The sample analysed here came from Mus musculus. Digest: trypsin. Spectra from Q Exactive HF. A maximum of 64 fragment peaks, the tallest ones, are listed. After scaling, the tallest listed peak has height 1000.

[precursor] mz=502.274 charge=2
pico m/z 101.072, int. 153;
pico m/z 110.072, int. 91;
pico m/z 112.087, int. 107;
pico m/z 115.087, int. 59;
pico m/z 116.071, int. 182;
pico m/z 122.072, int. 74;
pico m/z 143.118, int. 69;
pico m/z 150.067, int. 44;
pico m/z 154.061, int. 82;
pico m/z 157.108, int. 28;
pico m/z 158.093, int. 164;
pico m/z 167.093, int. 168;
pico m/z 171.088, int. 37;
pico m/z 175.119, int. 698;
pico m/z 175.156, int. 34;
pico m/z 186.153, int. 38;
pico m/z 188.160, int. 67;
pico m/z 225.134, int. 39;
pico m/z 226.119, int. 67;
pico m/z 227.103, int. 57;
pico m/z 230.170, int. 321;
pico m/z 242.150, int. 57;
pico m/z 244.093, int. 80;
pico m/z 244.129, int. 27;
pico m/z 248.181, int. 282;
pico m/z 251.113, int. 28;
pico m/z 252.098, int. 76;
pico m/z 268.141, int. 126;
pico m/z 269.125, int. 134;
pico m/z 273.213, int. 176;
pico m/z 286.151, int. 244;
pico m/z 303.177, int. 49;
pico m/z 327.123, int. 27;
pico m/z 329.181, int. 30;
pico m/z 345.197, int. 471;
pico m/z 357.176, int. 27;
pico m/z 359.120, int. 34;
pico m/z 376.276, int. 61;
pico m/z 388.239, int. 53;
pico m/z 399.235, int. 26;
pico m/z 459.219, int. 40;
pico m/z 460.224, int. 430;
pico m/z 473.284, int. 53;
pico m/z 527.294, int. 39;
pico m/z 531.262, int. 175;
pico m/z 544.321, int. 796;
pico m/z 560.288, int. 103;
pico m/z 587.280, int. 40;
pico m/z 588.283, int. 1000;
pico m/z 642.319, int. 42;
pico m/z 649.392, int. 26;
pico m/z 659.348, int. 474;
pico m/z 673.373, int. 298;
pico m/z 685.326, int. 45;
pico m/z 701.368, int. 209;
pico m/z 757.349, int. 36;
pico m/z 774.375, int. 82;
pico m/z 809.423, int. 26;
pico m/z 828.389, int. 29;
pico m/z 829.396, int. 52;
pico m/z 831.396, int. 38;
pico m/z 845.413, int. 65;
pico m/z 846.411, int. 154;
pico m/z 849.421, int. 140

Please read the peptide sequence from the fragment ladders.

Precursor neutral mass is 1002.533 Da (m/z 502.274, charge state 2+).

y ladder, read from the C-terminal end, beginning with water plus a proton (19.018):
y1 175.119: +156.101 = R
y2 303.177: +128.058 = Q
y4 473.284: +170.107 = possibly A + V, or G + L/I
y5 544.321: +71.037 = A
y6 659.348: +115.027 = D
How far from the last y ion to MH+? 344.19 = possibly D, after taking off the terminal +229.16

b series, N-terminal end first, starting from the mass of a proton (1.007):
b1 345.197: +344.190 = possibly D, after taking off the terminal +229.16
b2 460.224: +115.027 = D
b3 531.262: +71.038 = A
b4 588.283: +57.021 = G
b5 701.368: +113.085 = L/I
What is left from the last b ion to MH+ less water: 284.16 = possibly Q + R

These singly charged ions give only part of the sequence: [gap 344.190]DAGLQR. L stands for leucine or isoleucine, which have the same mass.

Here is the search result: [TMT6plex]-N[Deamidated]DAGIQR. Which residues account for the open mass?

- [TMT6plex]-N[Deamidated]: calculated 344.190, observed 344.190
The peptide's calculated mass is 1002.530 Da.

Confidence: confident, 99%
Annotation: 175.119 = y1, 303.177 = y2, 473.284 = y4, 544.321 = y5, 659.348 = y6, 345.197 = b1, 460.224 = b2, 531.262 = b3, 588.283 = b4, 701.368 = b5, 157.108 = y1-H2O, 158.093 = y1-NH3, 286.151 = y2-NH3, 399.235 = y3-NH3, 527.294 = y5-NH3, 642.319 = y6-NH3, 560.288 = a4, 673.373 = a5, 242.150 = int. IQ, 244.093 = int. DAG, 357.176 = int. DAGI, 101.072 = Imm-Q, 112.087 = Imm-R-NH3, 230.170 = intact tag